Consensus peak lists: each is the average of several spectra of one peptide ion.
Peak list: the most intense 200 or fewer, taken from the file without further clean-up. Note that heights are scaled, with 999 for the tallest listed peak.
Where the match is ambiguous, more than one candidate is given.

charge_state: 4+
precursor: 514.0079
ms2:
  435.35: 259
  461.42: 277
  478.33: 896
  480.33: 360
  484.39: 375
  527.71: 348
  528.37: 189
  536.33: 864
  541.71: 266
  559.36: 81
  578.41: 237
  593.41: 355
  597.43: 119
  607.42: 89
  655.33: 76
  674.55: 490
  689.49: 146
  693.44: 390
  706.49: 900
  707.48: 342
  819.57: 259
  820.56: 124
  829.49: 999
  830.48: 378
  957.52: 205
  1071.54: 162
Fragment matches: 461.42 is b4-H2O or y4-NH3; 478.33 is y4; 536.33 is y9++; 559.36 is y5-H2O; 674.55 is y11++; 689.49 is b6-NH3; 706.49 is b6; 707.48 is b6 M+1; 819.57 is b7; 820.56 is b7 M+1; 829.49 is y7; 830.48 is y7 M+1; 957.52 is y8; 1071.54 is y9
Best match: VHELLNLYNQHDVSTDR
Conf.: 0.90
Lower-ranked matches: none
PTMs: none
Monoisotopic mass: 2052.0025 Da

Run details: Sampled organism(s): Zea mays. Spectra were acquired by HCD fragmentation. Fragment masses are of low resolution, good to about 0.5 m/z.